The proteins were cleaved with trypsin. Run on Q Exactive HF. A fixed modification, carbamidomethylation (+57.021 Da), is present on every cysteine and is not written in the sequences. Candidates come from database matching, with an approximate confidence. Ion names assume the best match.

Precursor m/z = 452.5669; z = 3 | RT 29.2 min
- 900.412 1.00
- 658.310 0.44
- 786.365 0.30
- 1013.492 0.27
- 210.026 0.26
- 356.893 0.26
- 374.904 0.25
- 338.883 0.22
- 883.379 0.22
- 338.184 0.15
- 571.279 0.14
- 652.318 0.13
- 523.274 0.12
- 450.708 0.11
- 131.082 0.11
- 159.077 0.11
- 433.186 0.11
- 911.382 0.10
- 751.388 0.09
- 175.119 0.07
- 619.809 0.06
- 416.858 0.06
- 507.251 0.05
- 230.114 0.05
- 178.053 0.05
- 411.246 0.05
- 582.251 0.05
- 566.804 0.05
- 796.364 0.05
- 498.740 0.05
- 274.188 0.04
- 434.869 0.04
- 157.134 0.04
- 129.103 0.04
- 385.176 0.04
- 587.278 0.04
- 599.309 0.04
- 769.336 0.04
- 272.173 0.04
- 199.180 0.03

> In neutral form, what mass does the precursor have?
Mass (neutral) 1354.679 Da, computed as (m/z − 1.00728) × 3.

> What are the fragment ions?
175.119 = y1 +R, 274.188 = y2 +V, 411.246 = y3 +H, 571.279 = y4 +C, 658.310 = y5 +S, 786.365 = y6 +Q, 900.412 = y7 +N, 450.708 = y7++, 1013.492 = y8 +I, 507.251 = y8++, 599.309 = y10++ +AL, 159.077 = b2 +SA, 230.114 = b3 +A, 769.336 = y6-NH3, 385.176 = y6-NH3++, 883.379 = y7-NH3, 498.740 = y8-NH3++, 131.082 = a2

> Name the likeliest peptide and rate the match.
{"SAALINQSCHVR": "almost certain, 99%"}

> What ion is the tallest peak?
The peak at m/z 900.412 is the ion y7, which here means the last 7 residues (NQSCHVR), charge 1+.

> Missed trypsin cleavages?
The peptide contains none.

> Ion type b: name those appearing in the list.
b2 and b3.

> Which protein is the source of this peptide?
Large ribosomal subunit protein uL6 alpha-beta domain-containing protein (CHLRE_12g494050v5, A8JDP4), residues 158 to 169.